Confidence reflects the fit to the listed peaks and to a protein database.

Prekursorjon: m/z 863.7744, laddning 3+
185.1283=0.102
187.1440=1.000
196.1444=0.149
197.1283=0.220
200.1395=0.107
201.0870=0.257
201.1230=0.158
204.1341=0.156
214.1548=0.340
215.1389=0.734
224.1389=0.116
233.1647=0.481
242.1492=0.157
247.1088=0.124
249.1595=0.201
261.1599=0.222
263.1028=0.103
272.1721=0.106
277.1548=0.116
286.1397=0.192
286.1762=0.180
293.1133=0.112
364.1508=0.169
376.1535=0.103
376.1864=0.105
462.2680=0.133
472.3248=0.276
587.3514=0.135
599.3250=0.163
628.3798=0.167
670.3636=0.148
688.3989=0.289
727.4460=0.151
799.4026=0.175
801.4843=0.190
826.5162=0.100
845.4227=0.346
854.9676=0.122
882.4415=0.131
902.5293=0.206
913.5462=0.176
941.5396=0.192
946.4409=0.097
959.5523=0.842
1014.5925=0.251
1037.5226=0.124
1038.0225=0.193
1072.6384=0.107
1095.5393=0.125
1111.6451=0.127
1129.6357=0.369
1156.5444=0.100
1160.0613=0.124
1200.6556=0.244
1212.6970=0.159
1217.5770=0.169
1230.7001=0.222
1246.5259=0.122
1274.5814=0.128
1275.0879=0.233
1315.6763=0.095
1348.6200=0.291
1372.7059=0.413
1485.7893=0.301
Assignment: GINDDVM(ox)IDGAEITGLGTLTDIAIR
P(correct): 0.90
PTMs: oxidation on M7
Molecular formula: C109H185N29O41S
Explained intensity: 23%
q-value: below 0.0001
Organism: Chlorobaculum tepidum
What each peak is: int(IDG) 286.1397, int(M(ox)ID) 376.1535, y4+ 472.3248, y5+ 587.3514, y6+ 688.3989, y7+ 801.4843, y8+ 902.5293, y9-H2O+ 941.5396, y9+ 959.5523, y10+ 1072.6384, y11-H2O+ 1111.6451, y12-H2O+ 1212.6970, y12+ 1230.7001, b12+ 1246.5259

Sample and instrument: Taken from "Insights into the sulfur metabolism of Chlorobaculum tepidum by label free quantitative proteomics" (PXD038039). Taxonomy: Chlorobaculum tepidum TLS. Recorded for this sample: material: whole cell lysate; time: 40 hours post incubation. The proteins were cleaved with trypsin. Fragmentation | HCD.